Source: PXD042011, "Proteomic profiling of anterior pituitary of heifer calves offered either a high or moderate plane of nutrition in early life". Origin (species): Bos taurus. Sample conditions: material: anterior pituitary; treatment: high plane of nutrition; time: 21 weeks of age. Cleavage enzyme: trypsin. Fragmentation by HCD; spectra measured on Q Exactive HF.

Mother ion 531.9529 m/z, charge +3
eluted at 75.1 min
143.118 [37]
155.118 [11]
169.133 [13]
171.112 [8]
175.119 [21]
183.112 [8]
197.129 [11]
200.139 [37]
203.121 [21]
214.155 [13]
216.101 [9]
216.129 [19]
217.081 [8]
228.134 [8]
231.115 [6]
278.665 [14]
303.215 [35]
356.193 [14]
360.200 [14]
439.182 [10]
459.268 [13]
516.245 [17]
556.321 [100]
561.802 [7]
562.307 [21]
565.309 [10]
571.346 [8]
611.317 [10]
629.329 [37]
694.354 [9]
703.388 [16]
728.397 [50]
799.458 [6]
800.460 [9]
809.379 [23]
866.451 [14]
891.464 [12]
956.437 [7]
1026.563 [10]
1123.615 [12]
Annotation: 169.133 -> internal-PV-CO, 175.119 -> y1, 197.129 -> internal-PV, 200.139 -> internal-VQ-CO, 228.134 -> internal-VQ, 278.665 -> y5++, 360.200 -> y3, 459.268 -> y4, 516.245 -> b4, 556.321 -> y5, 611.317 -> b5-H2O, 629.329 -> b5, 703.388 -> y6, 728.397 -> b6, 866.451 -> y7, 891.464 -> b7
Assignment: (+57.02)-PPYTIVYFPVQGR (leaning, 70%) or something else (doubtful, 30%)
Precursor neutral mass: 1592.837 Da